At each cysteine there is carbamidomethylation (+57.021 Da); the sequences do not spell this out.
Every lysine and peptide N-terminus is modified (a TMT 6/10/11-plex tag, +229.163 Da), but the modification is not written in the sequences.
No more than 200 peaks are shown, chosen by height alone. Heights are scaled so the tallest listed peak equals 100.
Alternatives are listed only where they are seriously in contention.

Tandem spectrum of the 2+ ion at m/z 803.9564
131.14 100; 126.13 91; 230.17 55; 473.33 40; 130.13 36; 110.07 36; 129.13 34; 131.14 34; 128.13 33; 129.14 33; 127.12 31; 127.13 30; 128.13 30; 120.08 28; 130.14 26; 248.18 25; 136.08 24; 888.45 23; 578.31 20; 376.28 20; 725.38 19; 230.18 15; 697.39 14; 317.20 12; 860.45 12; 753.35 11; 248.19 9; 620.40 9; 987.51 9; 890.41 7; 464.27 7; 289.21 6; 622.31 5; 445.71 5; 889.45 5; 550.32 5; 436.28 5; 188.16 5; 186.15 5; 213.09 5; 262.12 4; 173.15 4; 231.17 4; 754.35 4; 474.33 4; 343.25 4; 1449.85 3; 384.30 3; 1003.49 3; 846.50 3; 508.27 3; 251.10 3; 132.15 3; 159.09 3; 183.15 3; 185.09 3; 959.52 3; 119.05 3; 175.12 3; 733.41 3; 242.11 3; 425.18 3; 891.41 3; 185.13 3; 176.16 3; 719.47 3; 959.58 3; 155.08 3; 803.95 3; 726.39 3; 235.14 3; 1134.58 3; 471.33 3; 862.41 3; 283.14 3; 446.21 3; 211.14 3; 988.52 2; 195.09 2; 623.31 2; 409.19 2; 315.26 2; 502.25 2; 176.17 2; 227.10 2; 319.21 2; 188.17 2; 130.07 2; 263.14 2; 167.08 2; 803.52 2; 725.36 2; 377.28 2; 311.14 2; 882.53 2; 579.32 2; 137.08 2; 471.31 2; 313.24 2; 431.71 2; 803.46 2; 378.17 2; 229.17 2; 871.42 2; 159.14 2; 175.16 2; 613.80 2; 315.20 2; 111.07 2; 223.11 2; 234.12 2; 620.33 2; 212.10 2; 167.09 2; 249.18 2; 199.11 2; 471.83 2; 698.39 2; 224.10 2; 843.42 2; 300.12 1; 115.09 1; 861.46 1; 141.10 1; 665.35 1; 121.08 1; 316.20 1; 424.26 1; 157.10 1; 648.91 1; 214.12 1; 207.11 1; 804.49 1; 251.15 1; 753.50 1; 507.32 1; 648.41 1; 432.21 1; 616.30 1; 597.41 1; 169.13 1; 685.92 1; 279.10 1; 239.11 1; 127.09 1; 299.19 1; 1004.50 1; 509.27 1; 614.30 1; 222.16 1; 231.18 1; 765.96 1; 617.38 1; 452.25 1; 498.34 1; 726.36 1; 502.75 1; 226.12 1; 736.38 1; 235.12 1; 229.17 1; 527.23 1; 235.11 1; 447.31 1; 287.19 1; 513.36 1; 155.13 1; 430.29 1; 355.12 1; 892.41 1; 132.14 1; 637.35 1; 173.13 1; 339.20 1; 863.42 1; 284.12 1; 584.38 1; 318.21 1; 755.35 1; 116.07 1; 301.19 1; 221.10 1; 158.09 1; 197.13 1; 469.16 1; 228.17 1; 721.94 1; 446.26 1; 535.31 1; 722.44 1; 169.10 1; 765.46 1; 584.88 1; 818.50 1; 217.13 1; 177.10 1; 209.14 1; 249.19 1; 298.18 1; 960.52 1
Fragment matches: 376.28 is y1 +K; 473.33 is y2 +P; 620.40 is y3 +F; 719.47 is y4 +V; 882.53 is y5 +Y; 317.20 is b1 +S; 464.27 is b2 +F; 578.31 is b3 +N; 725.38 is b4 +F; 888.45 is b5 +Y; 987.51 is b6 +V; 1134.58 is b7 +F; 446.26 is b2-H2O; 871.42 is b5-NH3; 289.21 is a1; 436.28 is a2; 550.32 is a3; 697.39 is a4; 860.45 is a5; 959.52 is a6; 803.95 is p(2+); 409.19 is internal-FNF; 425.18 is internal-NFY; 120.08 is imm F; 136.08 is imm Y; 230.17 is cleaved tag; 126.13 is reporter ion; 127.12 is reporter ion; 127.13 is reporter ion; 128.13 is reporter ion; 128.13 is reporter ion; 129.13 is reporter ion; 129.14 is reporter ion; 130.13 is reporter ion; 130.14 is reporter ion; 131.14 is reporter ion; 131.14 is reporter ion; 121.08 is imm F iso1; 132.14 is reporter ion iso1; 132.15 is reporter ion iso1; 137.08 is imm Y iso1; 231.17 is cleaved tag iso1; 377.28 is y1 iso1; 474.33 is y2 iso1; 579.32 is b3 iso1; 698.39 is a4 iso1; 726.39 is b4 iso1; 861.46 is a5 iso1; 889.45 is b5 iso1; 960.52 is a6 iso1; 988.52 is b6 iso1
Best hit: SFNFYVFPK
Estimated probability: 99%
Other possibilities: none
PTMs: only the fixed ones | Formula: C75[13C]8H117N13[15N]2O17 | Calculated monoisotopic mass: 1605.8961 Da | Error: +1.3 ppm | Matched intensity: 70% | Bonds covered: 8 of 8 | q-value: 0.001 | Precursor neutral mass: 1605.898 Da

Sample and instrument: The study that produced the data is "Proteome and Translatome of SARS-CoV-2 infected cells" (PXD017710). The origin of the sample is Homo sapiens. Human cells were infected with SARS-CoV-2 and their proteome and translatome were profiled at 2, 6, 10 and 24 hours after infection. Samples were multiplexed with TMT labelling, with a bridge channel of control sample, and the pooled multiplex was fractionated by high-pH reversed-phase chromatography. The protein sample was treated with trypsin for digestion. Spectra were acquired by HCD fragmentation; the instrument was Q Exactive HF.